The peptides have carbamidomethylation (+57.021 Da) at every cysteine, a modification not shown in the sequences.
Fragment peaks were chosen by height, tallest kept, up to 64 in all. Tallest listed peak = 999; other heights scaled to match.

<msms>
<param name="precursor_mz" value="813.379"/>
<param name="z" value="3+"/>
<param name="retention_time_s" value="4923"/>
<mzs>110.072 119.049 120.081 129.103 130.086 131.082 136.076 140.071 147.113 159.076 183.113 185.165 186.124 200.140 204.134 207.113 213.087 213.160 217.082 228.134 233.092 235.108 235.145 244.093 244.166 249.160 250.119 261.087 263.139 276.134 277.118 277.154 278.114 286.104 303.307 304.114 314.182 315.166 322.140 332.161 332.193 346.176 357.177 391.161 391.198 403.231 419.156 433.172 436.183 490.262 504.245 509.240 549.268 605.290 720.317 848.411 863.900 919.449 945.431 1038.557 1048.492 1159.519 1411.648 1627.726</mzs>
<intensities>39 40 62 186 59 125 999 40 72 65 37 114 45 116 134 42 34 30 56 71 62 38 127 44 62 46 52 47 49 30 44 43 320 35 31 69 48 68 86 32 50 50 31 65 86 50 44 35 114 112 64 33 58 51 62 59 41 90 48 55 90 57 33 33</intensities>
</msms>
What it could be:
#1 SAYNIYVSESFQ[Deamidated]EAKDDSAQGK, likely, 75%
#2 SAYNIYVSESFQEAKDDSAQGK via the M+1 peak, unlikely, 20%
Either deamidation, or the instrument picked a heavier isotope.
Protein match: Transcription factor A, mitochondrial (Tfam, P40630); Protein positions: 159-180; Taxon: Mus musculus; Observed mass: 2437.115 Da
Annotated peaks, assuming the first: F immonium (120.081); y1-H2O+ (129.103); y1-NH3+ (130.086); a2+ (131.082); Y immonium (136.076); y1+ (147.113); b2+ (159.076); y2-H2O+ (186.124); int(AK) (200.140); y2+ (204.134); int(AY-CO) (207.113); int(SE) (217.082); int(NI) (228.134); int(AY) (235.108); int(YV-CO) (235.145); int(IY-CO) (249.160); int(YN-CO) (250.119); int(YV) (263.139); int(FQ[Deamidated]) (277.118); int(IY) (277.154); int(YN) (278.114); int(SES-H2O) (286.104); int(SES) (304.114); y3-H2O+ (314.182); y3-NH3+ (315.166); b3+ (322.140); y3+ (332.193); int(YNI) (391.198); y4+ (403.231); b4-NH3+ (419.156); b4+ (436.183); y5+ (490.262); b5+ (549.268); y6+ (605.290); y7+ (720.317); y8+ (848.411); y16++ (863.900); y9+ (919.449); y17++ (945.431); y10+ (1048.492); y11-H2O+ (1159.519); y13+ (1411.648)

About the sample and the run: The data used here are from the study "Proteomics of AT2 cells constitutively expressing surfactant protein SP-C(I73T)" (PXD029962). Organism: Mus musculus. Sample details: strain: C57BL/6J; material: isolated lung alveolar type 2 cells; genotype: Sftpc I73T knock-in (I73T/CreERT). Digestion was done with trypsin. Acquisition details: instrument Q Exactive HF, fragmentation HCD.